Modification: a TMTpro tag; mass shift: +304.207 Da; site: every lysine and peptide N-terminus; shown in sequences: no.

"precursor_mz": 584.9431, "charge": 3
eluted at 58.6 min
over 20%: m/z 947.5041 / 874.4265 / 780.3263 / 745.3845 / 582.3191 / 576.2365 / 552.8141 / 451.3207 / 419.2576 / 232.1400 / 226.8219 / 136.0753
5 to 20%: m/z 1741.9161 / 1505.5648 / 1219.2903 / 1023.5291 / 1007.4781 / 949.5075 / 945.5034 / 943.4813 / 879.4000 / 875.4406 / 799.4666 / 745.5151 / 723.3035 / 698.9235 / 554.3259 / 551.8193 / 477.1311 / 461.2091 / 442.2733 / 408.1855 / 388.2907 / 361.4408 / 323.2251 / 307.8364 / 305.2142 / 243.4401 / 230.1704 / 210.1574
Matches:
1. NYYEVGFDNDGR: 0.99
PTMs: only the fixed ones | Calculated mass: 1751.8076 Da | Bonds covered: 9 of 11 | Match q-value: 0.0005 | Protein match: Xanthine dehydrogenase, C-terminal subunit (xdhB, Q6MJY2) | Residues: 273-284 | Organism: Bdellovibrio bacteriovorus
Identified fragments:
| m/z | ion |
|---|---|
| 582.32 | b(2) |
| 780.33 | y(7) |
| 874.43 | b(4) |
| 419.26 | b(1) |
| 136.08 | imm(Y) |
| 576.24 | y(5) |
| 232.14 | y(2) |
| 745.38 | b(3) |
| 723.30 | y(6) |
| 554.33 | a(2) |
| 461.21 | y(4) |
| 879.40 | y(8) |
| 305.21 | whole tag |

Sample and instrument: The sample originates from Bdellovibrio bacteriovorus HD100. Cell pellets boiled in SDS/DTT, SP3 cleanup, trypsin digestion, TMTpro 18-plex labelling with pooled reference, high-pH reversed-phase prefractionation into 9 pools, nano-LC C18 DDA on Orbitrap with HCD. Sample details: strain: HD100 and K-12 MG1655; material: cell pellet; genotype: wild type; medium: Ca/HEPES buffer. Digested with trypsin. The spectra were recorded on Orbitrap Fusion Lumos.